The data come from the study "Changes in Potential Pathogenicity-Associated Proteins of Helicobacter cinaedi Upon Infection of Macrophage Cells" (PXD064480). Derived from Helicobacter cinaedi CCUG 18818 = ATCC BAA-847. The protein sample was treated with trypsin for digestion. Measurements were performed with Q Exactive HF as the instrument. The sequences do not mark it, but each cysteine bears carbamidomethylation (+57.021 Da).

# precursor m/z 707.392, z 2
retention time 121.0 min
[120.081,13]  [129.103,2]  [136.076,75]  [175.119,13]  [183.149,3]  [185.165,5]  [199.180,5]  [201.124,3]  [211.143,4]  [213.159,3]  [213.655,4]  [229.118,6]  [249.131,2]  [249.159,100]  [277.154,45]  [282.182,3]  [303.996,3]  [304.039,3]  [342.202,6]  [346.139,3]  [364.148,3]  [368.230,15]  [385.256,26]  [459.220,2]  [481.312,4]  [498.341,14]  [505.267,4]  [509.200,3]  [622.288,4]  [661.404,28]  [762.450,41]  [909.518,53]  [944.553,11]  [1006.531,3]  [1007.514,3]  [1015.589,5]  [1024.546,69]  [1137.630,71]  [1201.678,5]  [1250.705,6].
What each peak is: 120.081 Imm-F | 136.076 Imm-Y | 175.119 y1 | 183.149 internal LP-CO | 201.124 internal LD-CO | 211.143 internal LP | 229.118 internal LD | 249.159 a2 | 277.154 b2 | 342.202 internal LLD | 346.139 internal DFT-H2O | 364.148 internal DFT | 368.230 y3-NH3 | 385.256 y3 | 481.312 y4-NH3 | 498.341 y4 | 505.267 b4 | 661.404 y5 | 762.450 y6 | 909.518 y7 | 1006.531 y8-H2O | 1007.514 y8-NH3 | 1024.546 y8 | 1137.630 y9 | 1250.705 y10
Possible identities:
1) YLLDFTYLPIR 0.99
Bonds covered: 9 of 10; Protein match: DnaJ domain protein (HCBAA847_2181, A0AAI8MPQ1); Residues: 115-125; Protein's organism: Helicobacter cinaedi; Observed mass: 1412.769 Da; Stretches of unproven order: P9-I10